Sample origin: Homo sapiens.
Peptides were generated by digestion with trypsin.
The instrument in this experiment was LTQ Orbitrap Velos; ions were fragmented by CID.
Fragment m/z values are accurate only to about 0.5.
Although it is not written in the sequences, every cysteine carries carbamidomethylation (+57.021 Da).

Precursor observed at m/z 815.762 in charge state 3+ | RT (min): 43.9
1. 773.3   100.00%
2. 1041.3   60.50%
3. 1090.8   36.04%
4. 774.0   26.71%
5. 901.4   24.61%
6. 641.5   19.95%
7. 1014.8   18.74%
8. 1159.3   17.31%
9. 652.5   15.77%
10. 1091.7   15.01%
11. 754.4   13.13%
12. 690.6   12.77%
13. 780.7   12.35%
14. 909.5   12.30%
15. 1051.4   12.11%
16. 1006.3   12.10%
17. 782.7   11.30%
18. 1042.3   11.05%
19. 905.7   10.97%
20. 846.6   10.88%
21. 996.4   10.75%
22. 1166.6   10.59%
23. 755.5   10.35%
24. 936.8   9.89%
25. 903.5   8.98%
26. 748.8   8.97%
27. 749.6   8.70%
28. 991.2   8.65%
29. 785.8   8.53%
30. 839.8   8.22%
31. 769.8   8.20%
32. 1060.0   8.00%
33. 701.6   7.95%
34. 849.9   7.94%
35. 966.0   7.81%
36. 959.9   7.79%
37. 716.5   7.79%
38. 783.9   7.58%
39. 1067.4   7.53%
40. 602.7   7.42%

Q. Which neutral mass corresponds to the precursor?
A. 2444.264 Da, where the mass equals 3 times (m/z − 1.00728).

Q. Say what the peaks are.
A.
mz,ion
641.5,y5
754.4,y6
901.4,y7
1014.8,y8
905.7,y14^2
1041.3,y17^2
1090.8,y18^2
1159.3,y19^2
909.5,b8
1166.6,b10
716.5,b12^2
846.6,b14^2
602.7,b15^3
773.3,b13^2 or y19^3

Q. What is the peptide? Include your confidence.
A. KHVAEAICKEQHLFLPFSYK
ID confidence: secure, 99%

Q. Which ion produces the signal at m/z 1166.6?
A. m/z 1166.6 is b10: the first 10 residues (KHVAEAICKE), charge 1+.